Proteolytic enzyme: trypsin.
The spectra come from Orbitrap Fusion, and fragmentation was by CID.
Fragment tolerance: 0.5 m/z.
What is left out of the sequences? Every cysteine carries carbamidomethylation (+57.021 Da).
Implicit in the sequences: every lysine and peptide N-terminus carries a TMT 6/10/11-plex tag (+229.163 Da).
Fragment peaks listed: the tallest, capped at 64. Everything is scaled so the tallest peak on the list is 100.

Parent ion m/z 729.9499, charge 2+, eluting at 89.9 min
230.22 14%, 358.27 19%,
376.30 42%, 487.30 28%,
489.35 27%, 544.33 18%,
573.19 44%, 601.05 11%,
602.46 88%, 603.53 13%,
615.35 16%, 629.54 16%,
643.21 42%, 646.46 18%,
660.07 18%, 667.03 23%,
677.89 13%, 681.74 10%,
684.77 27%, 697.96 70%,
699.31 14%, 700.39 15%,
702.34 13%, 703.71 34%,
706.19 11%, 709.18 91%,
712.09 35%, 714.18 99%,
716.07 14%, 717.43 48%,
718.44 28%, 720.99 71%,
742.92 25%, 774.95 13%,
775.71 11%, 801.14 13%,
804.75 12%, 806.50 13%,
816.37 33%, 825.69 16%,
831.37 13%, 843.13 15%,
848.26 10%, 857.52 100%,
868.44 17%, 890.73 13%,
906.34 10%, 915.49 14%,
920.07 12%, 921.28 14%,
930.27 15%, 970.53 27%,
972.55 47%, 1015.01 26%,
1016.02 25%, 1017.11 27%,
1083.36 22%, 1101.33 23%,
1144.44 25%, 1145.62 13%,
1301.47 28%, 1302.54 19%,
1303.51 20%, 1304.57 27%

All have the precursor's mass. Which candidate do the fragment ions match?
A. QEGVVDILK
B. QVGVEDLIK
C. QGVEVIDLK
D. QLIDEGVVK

A (QEGVVDILK).

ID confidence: very strong
Ion assignments: 358.27 -> b1; 376.30 -> y1; 487.30 -> b2; 489.35 -> y2; 544.33 -> b3; 602.46 -> y3; 603.53 -> y3 iso1; 615.35 -> a4; 643.21 -> b4; 700.39 -> y4-NH3; 717.43 -> y4; 718.44 -> y4 iso1; 720.99 -> p-H2O++; 816.37 -> y5; 857.52 -> b6; 915.49 -> y6; 970.53 -> b7; 972.55 -> y7